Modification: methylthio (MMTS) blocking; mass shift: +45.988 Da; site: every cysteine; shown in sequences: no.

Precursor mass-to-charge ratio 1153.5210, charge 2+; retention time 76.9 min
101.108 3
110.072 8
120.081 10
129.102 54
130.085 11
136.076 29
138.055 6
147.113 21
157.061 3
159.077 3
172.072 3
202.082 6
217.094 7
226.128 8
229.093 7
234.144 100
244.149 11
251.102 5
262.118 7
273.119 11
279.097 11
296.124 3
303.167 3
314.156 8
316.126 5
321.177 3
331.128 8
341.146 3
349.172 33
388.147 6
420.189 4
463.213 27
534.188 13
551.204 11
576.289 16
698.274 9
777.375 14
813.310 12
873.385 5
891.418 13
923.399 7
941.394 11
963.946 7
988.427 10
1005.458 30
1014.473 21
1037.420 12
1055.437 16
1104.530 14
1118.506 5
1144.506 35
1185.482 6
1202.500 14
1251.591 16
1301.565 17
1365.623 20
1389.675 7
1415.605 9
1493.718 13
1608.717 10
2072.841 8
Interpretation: YDTGNFDKNFVDNSNLNNSK
ID confidence: 98%
Calculated monoisotopic mass: 2305.0247 Da; Precursor mass error: +1.2 ppm; Share of listed intensity explained: 73%; Backbone bonds with an ion: 11 of 19; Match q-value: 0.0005; Residues whose order the peaks leave open: Y1-D2, G4-N5, D12-N18
Labelled peaks: 101.11 [imm K]; 120.08 [imm F]; 129.10 [y1-H2O]; 130.09 [y1-NH3]; 136.08 [imm Y]; 147.11 [y1]; 159.08 [int(TG)]; 172.07 [int(GN)]; 202.08 [int(NS)]; 229.09 [int(NN)]; 234.14 [y2]; 251.10 [a2]; 262.12 [int(NF)]; 273.12 [int(TGN)]; 279.10 [b2]; 316.13 [int(NSN)]; 388.15 [int(DTGN)]; 420.19 [int(TGNF)]; 534.19 [b5-NH3]; 551.20 [b5]; 698.27 [b6]; 813.31 [b7]; 923.40 [b8-H2O]; 941.39 [b8]; 963.95 [y17++]; 988.43 [y9-NH3]; 1005.46 [y9]; 1014.47 [y18++]; 1037.42 [b9-H2O]; 1055.44 [b9]; 1104.53 [y10]; 1144.51 [precursor-H2O++]; 1185.48 [b10-NH3]; 1202.50 [b10]; 1251.59 [y11]; 1301.57 [b11]; 1365.62 [y12]; 1493.72 [y13]

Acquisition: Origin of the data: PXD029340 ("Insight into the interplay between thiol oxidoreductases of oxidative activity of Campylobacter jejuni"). This one is from Campylobacter jejuni subsp. jejuni 81116. Sample conditions: strain: 81116; genome: CP000814; material: cells; extract: periplasmic proteins (osmotic shock, TCA precipitation); medium: BHI with 5% fetal bovine serum; time: 16-18 h; setting: microaerobic, 37 °C. The proteins had been digested by trypsin. Instrument of acquisition: Q Exactive.